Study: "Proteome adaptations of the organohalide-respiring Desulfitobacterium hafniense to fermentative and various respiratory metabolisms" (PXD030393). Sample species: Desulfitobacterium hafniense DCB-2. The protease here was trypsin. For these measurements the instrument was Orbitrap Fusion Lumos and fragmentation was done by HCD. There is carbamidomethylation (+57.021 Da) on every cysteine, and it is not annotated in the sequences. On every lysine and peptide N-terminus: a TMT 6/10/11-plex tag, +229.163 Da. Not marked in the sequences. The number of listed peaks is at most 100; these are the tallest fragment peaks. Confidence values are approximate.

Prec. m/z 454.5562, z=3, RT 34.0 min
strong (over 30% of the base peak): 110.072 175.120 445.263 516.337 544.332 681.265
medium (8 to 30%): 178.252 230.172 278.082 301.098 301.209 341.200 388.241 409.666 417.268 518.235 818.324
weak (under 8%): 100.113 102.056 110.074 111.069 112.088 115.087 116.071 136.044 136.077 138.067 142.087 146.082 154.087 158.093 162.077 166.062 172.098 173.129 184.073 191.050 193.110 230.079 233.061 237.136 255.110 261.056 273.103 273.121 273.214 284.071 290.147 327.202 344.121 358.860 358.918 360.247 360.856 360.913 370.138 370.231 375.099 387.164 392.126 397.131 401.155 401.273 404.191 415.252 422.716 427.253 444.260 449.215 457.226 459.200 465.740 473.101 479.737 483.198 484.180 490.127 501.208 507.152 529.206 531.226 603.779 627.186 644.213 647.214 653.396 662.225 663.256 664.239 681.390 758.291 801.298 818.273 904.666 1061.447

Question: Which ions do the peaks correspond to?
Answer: 175.12 -> y1, 290.15 -> y2, 404.19 -> y3, 518.24 -> y4, 681.27 -> y5, 818.32 -> y6, 409.67 -> y6++, 459.20 -> y7++, 1061.45 -> y9, 531.23 -> y9++, 301.21 -> b1, 388.24 -> b2, 445.26 -> b3, 544.33 -> b4, 681.39 -> b5, 341.20 -> b5++, 422.72 -> b6++, 479.74 -> b7++, 158.09 -> y1-NH3, 273.12 -> y2-NH3, 387.16 -> y3-NH3, 501.21 -> y4-NH3, 663.26 -> y5-H2O, 664.24 -> y5-NH3, 801.30 -> y6-NH3, 401.16 -> y6-NH3++, 370.23 -> b2-H2O, 427.25 -> b3-H2O, 273.21 -> a1, 360.25 -> a2, 417.27 -> a3, 516.34 -> a4, 653.40 -> a5, 230.08 -> ND internal, 237.14 -> VH internal, 273.10 -> HM(diox)-CO internal, 278.08 -> M(diox)N internal, 301.10 -> HM(diox) internal, 344.12 -> NND internal, 392.13 -> M(diox)NN internal, 507.15 -> M(diox)NND internal, 110.07 -> immonium H, 112.09 -> immonium R-NH3, 230.17 -> intact tag

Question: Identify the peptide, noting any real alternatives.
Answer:
#1 ASGVHM(diox)NNDR - 0.90

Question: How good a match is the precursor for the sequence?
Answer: The calculated value is m/z 454.5525, and the resulting error is +8.2 ppm.

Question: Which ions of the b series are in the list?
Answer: b1, b2, b3, b4, b5, b6 and b7.

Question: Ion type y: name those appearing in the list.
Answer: y1, y2, y3, y4, y5, y6, y7 and y9.

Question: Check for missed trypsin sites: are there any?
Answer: It has none.